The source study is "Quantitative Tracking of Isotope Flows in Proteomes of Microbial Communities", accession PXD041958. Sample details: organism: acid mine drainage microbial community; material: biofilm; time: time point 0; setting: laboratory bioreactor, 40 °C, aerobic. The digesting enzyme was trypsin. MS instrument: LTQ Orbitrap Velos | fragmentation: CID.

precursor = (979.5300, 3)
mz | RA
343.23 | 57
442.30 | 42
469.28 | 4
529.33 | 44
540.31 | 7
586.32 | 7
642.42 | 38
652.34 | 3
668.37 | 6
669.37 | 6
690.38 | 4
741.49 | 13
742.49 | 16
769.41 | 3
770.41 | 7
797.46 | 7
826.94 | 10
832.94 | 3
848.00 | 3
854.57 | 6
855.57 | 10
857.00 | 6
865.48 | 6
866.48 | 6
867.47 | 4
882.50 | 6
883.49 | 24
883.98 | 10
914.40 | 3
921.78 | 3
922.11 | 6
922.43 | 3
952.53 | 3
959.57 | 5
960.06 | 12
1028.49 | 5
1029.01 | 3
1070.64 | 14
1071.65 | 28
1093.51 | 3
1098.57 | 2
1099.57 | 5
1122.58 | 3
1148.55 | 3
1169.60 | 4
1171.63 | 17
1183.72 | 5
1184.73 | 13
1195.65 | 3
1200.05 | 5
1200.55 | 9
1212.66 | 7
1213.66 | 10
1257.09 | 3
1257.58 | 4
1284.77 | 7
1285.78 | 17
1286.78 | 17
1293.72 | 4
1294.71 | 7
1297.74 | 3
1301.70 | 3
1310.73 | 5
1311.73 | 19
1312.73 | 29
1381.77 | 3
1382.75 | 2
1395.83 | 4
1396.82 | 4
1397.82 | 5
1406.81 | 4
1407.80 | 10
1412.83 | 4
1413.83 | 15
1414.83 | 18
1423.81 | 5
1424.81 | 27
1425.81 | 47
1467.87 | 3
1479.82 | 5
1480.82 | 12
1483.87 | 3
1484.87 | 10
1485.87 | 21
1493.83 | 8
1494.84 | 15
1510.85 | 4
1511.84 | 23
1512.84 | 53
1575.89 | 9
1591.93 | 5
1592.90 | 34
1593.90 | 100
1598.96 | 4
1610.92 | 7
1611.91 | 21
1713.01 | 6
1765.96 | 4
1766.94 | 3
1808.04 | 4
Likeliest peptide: NITNEELLELGVDVLIPAAIENQITSK
Certainty: low, 60%
Annotated peaks:
  690.38 y6
  1171.63 y11
  586.32 y11^2
  1397.82 y13
  1611.91 y15
  1169.60 b10
  1765.96 b16
  1479.82 y14-NH3
  1593.90 y15-H2O
  797.46 y15-H2O^2